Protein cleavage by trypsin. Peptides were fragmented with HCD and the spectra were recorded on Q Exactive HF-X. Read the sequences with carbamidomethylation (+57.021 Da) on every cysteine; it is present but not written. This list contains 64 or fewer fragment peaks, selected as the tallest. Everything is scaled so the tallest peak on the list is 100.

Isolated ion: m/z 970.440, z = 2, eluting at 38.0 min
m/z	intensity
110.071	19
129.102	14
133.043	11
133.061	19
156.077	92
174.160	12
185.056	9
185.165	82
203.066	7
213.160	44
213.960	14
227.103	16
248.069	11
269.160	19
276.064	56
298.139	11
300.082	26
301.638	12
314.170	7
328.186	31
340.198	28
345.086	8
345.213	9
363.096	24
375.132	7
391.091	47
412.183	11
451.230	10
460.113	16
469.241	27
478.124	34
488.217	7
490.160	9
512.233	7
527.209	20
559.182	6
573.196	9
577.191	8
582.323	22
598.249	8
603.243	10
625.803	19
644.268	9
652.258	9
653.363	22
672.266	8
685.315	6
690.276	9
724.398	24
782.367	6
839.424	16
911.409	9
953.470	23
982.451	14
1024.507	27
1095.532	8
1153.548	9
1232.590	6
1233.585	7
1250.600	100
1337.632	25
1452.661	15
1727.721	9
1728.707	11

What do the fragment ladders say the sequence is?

The precursor is at m/z 970.440, its charge is 2+, and its neutral mass is 1938.865 Da.

y series from the C-terminal end, starting value H2O + H+ (19.018):
y1 156.077: +137.059 = H
y2 269.160: +113.083 = L/I
y3 340.198: +71.038 = A
y4 469.241: +129.043 = E
y5 582.323: +113.082 = L/I
y6 653.363: +71.040 = A
y7 724.398: +71.035 = A
y8 839.424: +115.026 = D
y9 953.470: +114.046 = N
y10 1024.507: +71.037 = A
y11 1153.548: +129.041 = E
y12 1250.600: +97.052 = P
y13 1337.632: +87.032 = S
y14 1452.661: +115.029 = D
y16 1727.721: +275.060 = possibly C(+57.02) + D
MH+ exceeds the last y ion by 212.15, corresponding to possibly L/I + V

b series | from N-terminus | start H+ (1.007):
b2 213.160: +212.153 = possibly L/I + V
b3 328.186: +115.026 = D
b4 488.217: +160.031 = C(+57.02)
b5 603.243: +115.026 = D
b6 690.276: +87.033 = S

That gives (212.153 Da)DCDSPEANDAALEALH; these steps do not settle the rest. Read L as L or I.

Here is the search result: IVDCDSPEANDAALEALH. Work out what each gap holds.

212.153 Da is IV, whose residues add up to 212.152.
The whole peptide comes to 1938.863 Da, against 1938.865 measured.

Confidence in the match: secure, 99%
Assigned peaks:
1250.600	y12+
156.077	y1+
185.165	a2+
276.064	internal DC
391.091	internal DCD
213.160	b2+
478.124	internal DCDS
328.186	b3+
340.198	y3+
1024.507	y10+
469.241	y4+
1337.632	y13+
724.398	y7+
363.096	internal CDS
953.470	y9+
653.363	y6+
582.323	y5+
527.209	internal PEAND
110.071	imm H
269.160	y2+
625.803	y12++
839.424	y8+
227.103	internal PE
1452.661	y14+
248.069	internal DC-CO
298.139	internal PEA
133.043	imm C(cam)
412.183	internal PEAN
451.230	y4-H2O+
603.243	b5+
490.160	internal VDCD
1153.548	y11+
690.276	b6+
185.056	internal DS-H2O
1727.721	y16+
345.086	internal CDS-H2O
672.266	b6-H2O+
598.249	internal PEANDA
375.132	internal VDC
1233.585	y12-NH3+
488.217	b4+
203.066	internal DS
314.170	internal ALE
1232.590	y12-H2O+